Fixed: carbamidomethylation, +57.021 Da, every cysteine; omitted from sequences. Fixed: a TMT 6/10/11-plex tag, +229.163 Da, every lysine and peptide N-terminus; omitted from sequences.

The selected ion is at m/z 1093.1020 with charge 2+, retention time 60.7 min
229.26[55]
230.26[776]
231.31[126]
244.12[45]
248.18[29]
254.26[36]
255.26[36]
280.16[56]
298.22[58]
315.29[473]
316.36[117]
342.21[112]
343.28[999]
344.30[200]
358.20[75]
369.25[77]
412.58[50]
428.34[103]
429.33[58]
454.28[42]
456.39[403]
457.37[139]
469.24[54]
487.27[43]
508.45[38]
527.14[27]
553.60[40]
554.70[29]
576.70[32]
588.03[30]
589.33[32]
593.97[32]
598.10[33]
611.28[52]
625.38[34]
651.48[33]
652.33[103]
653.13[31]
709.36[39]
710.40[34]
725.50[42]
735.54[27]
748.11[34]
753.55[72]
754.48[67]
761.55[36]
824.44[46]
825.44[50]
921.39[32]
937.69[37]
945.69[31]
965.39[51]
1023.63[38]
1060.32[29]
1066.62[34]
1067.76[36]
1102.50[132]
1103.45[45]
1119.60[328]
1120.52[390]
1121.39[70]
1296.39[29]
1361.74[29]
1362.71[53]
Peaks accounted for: 651.48 (y7), 1119.60 (y11), 1361.74 (y13 +LE), 343.28 (b1 +L), 456.39 (b2 +L), 652.33 (b4 +PV), 753.55 (b5 +T), 824.44 (b6 +A), 937.69 (b7 +L), 1066.62 (b8 +E), 342.21 (y4-H2O), 487.27 (y6-NH3), 1102.50 (y11-NH3), 735.54 (b5-H2O), 315.29 (a1), 428.34 (a2), 725.50 (a5), 457.37 (b2 isotope), 1103.45 (y11-NH3 isotope)
Possible peptides: {"LLPVTALEPGWQFGSAGGR": 0.99}
Modifications: only the fixed ones
Molecular formula: C98[13C]4H158N25[15N]O27
Calculated mass: 2184.1894 Da
Precursor mass error: +0.0 ppm
Intensity explained: 49%
Species: Mus musculus

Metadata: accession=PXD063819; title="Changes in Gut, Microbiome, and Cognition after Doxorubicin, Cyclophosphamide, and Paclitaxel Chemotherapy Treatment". The sample derives from Mus musculus. Mice were treated with chemotherapy (doxorubicin, cyclophosphamide and paclitaxel) to relate intestinal inflammation, gut microbiome changes and cognitive changes. Proteins were quantified in one TMT multiplex combining treated and control samples, split into basic-pH super-fractions. Digestion was done with trypsin. Instrument used: Orbitrap Eclipse. Expect fragment mass errors of up to 0.5 m/z.